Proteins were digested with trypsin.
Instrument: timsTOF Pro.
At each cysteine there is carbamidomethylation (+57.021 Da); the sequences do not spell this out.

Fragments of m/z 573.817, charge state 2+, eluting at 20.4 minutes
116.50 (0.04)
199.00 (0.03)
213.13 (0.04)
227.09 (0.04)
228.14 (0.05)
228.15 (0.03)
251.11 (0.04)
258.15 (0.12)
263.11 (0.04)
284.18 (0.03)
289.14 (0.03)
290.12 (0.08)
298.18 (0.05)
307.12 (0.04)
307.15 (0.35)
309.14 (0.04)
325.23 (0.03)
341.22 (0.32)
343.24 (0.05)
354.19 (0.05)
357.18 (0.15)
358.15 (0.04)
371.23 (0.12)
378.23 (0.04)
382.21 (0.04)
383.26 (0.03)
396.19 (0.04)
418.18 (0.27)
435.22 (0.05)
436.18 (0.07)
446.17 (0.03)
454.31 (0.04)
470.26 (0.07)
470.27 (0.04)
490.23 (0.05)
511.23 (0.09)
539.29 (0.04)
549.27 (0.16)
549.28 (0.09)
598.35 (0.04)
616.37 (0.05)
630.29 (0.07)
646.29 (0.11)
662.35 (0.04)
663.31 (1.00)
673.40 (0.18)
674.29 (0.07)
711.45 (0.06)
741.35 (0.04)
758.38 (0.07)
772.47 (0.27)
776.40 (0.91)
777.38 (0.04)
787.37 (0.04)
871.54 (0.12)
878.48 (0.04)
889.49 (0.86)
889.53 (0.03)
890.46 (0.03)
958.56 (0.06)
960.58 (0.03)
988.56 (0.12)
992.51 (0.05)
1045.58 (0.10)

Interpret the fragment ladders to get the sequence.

Precursor at m/z 573.817 and 2+, hence neutral mass 1145.619 Da.

The y-ion series, read from the C-terminus, with a start of 19.018 (water plus a proton):
y2 307.15: +288.13 = possibly C(+57.02) + K (order not shown)
y3 436.18: +129.03 = E
y4 549.27: +113.09 = L/I
y5 663.31: +114.04 = N
y6 776.40: +113.09 = L/I
y7 889.49: +113.09 = L/I
y8 988.56: +99.07 = V
y9 1045.58: +57.02 = G
The whole peptide (MH+) lies 101.05 above the last y ion, matching T

Here is the b series, read from the N-terminus and starting from a proton (1.007):
b ion 258.15: +257.14 = possibly E + K, or R + T (order not shown)
b ion 371.23: +113.08 = L/I
b ion 598.35: +227.12 = possibly A + R, or L/I + N, or Q + V (order not shown)
b ion 711.45: +113.10 = L/I
Difference between MH+ less water and the last b ion: 417.17 = unidentified residues

These singly charged ions give only part of the sequence: TGVLLNLE<288.13>. L stands for leucine or isoleucine, which have the same mass.

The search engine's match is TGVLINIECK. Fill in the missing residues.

288.13 Da is C[Carbamidomethyl]K, whose residues add up to 288.126.
The whole peptide comes to 1145.611 Da, against 1145.619 measured.

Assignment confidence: 99%
Interpreted peaks:
228.14: int IN
258.15: b3
289.14: y2-H2O
290.12: y2-NH3
307.15: y2
341.22: int LIN
343.24: a4
357.18: int NIE
371.23: b4
418.18: y3-H2O
436.18: y3
549.27: y4
598.35: b6
646.29: y5-NH3
663.31: y5
711.45: b7
758.38: y6-H2O
776.40: y6
889.49: y7
988.56: y8
1045.58: y9